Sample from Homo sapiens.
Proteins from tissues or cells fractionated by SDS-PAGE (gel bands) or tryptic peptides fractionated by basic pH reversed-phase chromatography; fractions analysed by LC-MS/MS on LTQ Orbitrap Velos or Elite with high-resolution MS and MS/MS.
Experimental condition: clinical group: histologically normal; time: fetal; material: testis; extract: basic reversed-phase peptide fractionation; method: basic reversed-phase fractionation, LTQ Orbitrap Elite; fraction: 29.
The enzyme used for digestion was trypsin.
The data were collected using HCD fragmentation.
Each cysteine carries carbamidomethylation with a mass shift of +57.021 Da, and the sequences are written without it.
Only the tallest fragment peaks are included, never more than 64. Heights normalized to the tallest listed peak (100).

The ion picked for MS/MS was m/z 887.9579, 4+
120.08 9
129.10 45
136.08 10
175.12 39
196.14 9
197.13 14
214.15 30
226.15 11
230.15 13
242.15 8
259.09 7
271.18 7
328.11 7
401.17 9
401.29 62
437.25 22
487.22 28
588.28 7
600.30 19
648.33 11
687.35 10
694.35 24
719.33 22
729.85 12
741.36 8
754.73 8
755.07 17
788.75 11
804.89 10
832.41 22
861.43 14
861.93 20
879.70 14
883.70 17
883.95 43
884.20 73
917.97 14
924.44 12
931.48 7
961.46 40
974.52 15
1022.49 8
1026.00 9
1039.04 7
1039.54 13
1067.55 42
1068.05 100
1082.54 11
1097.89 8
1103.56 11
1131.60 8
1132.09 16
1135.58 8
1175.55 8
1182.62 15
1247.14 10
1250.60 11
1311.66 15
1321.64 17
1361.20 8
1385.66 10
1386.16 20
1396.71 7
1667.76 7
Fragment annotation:
175.12  y1
437.25  y3
694.35  y6
804.89  y13^2
861.43  y14^2
917.97  y15^2
974.52  y16^2
1039.04  y17^2
1067.55  y18^2
1131.60  y19^2
754.73  y19^3
242.15  b2
741.36  b6-17
214.15  a2
883.70  prec-17^4
136.08  immonium Y
755.07  y19^3 iso1
861.93  y14^2 iso1
883.95  prec-17^4 iso1
884.20  prec-17^4 iso2
1039.54  y17^2 iso1
1068.05  y18^2 iso1
1132.09  y19^2 iso1
Sequence: QICDKLAVEETKGELLLQLCRLEDAADVYR (fairly confident, 90%)
PTMs: only the fixed ones
Molecular formula: C152H254N42O51S2
Monoisotopic mass: 3547.8015 Da
Precursor error: +0.3 ppm
Share of listed intensity explained: 49%
Backbone bonds with an ion: 11 of 29
Organism: Homo sapiens
Measured neutral mass: 3547.802 Da
Stretches of unproven order: Q1-I2, C3-T11, Q18-D24, A25-D27, V28-Y29